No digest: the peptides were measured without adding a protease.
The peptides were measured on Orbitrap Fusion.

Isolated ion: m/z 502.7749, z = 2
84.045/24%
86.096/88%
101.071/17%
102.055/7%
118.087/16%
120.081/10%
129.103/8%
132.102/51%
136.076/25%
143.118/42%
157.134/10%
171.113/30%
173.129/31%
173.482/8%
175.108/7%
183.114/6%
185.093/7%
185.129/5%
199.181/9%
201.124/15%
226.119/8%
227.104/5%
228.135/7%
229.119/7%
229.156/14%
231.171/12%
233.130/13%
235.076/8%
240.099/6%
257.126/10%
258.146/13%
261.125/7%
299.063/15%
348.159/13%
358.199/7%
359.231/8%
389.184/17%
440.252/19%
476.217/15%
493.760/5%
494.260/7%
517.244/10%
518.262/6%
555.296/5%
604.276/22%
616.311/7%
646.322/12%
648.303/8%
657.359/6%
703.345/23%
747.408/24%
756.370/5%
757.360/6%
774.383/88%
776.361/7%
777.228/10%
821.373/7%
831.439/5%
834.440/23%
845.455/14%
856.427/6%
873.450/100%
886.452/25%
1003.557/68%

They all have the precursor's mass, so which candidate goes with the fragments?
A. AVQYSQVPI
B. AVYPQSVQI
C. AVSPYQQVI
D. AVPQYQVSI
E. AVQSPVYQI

Option C: AVSPYQQVI. b and y ions matched: 5 for A, 6 for B, 11 for C, 4 for D and 4 for E.

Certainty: 99%
Identified fragments:
* 84.045 = imm Q-NH3
* 86.096 = imm L/I
* 101.071 = imm Q
* 132.102 = y1
* 136.076 = imm Y
* 143.118 = a2
* 171.113 = b2
* 185.093 = int(SP)
* 228.135 = int(QV)
* 231.171 = y2
* 233.130 = int(PY-CO)
* 257.126 = int(QQ)
* 258.146 = b3
* 261.125 = int(PY)
* 348.159 = int(SPY)
* 359.231 = y3
* 389.184 = int(PYQ)
* 476.217 = int(SPYQ)
* 494.260 = precursor-NH3(2+)
* 517.244 = int(PYQQ)
* 518.262 = b5
* 616.311 = int(PYQQV)
* 646.322 = b6
* 747.408 = y6
* 756.370 = b7-H2O
* 757.360 = b7-NH3
* 774.383 = b7
* 834.440 = y7
* 845.455 = a8
* 856.427 = b8-NH3
* 873.450 = b8